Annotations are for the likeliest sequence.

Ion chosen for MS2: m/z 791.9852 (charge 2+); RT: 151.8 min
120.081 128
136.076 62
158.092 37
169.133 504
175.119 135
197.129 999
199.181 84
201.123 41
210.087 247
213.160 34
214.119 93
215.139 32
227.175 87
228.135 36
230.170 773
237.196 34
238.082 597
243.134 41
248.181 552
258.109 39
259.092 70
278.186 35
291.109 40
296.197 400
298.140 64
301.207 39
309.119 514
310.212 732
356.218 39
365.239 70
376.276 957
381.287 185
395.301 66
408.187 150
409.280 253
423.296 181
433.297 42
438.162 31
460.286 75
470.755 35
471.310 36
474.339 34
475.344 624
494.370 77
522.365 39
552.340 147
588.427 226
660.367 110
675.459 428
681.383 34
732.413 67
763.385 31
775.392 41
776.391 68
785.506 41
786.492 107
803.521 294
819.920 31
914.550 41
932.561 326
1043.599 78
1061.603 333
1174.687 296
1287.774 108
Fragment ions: 376.276 (y1), 475.344 (y2), 588.427 (y3), 675.459 (y4), 803.521 (y5), 932.561 (y6), 1061.603 (y7), 1174.687 (y8), 1287.774 (y9), 197.129 (b2), 296.197 (b3), 409.280 (b4), 522.365 (b5), 785.506 (y5-18), 786.492 (y5-17), 914.550 (y6-18), 1043.599 (y7-18), 278.186 (b3-18), 169.133 (a2), 381.287 (a4), 494.370 (a5), 199.181 (int LL-28), 201.123 (int SI), 213.160 (int VL), 215.139 (int LE-28), 227.175 (int LL), 243.134 (int LE), 258.109 (int EQ), 259.092 (int EE), 310.212 (int PVL), 356.218 (int LLE), 423.296 (int PVLL), 552.340 (int PVLLE), 681.383 (int PVLLEE), 230.170 (intact tag)
Proposed peptide: VPVLLEEQSIVK[TMT6plex], very high
PTMs: a TMT 6/10/11-plex tag on K12
Calculated monoisotopic mass: 1581.9544 Da
Mass error: +0.9 ppm
Share of listed intensity explained: 71%
Cleavages seen: 10 of 11
Protein match: CTP synthase 2 (CTPS2, Q9NRF8)
Protein positions: 253-264
Residues whose order the peaks leave open: V1-P2

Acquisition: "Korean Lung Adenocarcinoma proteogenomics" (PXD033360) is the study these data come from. Species of origin: Homo sapiens. Experimental condition: material: lung tissue; clinical group: never-smoker lung adenocarcinoma without EGFR or ALK alteration; extract: tryptic peptides, high-pH reversed-phase fraction, global proteome; fraction: 8. The peptides come from proteins digested with trypsin. The instrument in this experiment was Q Exactive; ions were fragmented by HCD.